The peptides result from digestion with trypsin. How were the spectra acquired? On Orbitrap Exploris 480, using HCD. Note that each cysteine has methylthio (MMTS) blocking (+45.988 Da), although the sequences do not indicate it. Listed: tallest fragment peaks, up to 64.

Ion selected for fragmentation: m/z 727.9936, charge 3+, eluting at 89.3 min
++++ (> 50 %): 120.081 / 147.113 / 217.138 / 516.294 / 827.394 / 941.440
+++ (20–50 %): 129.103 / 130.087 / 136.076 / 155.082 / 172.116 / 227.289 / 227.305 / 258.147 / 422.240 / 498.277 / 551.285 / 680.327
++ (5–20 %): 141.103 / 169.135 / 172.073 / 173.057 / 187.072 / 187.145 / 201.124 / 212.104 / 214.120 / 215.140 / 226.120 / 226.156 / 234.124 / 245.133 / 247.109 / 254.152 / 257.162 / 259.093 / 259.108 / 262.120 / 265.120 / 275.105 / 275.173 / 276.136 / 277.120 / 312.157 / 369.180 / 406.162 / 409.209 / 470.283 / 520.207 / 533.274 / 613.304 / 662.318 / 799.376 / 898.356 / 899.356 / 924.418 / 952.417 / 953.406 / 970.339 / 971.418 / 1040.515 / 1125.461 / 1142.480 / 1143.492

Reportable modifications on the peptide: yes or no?
No, nothing to report.

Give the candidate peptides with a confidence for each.
MIGPVDADGDGNVNFEEFQK - confident

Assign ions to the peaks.
941.440 -> y7 | 217.138 -> a2 | 120.081 -> imm(F) | 147.113 -> y1 | 827.394 -> y6 | 129.103 -> y1-H2O | 680.327 -> y5 | 551.285 -> y4 | 130.087 -> y1-NH3 | 422.240 -> y3 | 258.147 -> y2-NH3 | 155.082 -> internal GP | 498.277 -> b5 | 924.418 -> y7-NH3 | 369.180 -> internal GPVD | 520.207 -> internal NFEE | 1143.492 -> b12 isotope | 1142.480 -> b12 | 275.173 -> y2 | 262.120 -> internal NF | 259.093 -> internal EE | 172.073 -> internal GN | 662.318 -> y5-H2O | 254.152 -> internal GPV | 245.133 -> b2 | 1040.515 -> y8 | 214.120 -> internal NV | 312.157 -> internal PVD | 173.057 -> internal DG | 533.274 -> y4-H2O | 276.136 -> internal FQ | 187.072 -> internal DA | 1125.461 -> b12-NH3 | 799.376 -> b8 | 613.304 -> b6 | 257.162 -> y2-H2O | 971.418 -> b10 | 277.120 -> internal FE | 234.124 -> internal NF-CO | 953.406 -> b10-H2O | 470.283 -> a5 | 406.162 -> internal FEE | 259.108 -> internal FE-H2O

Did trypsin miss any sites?
No.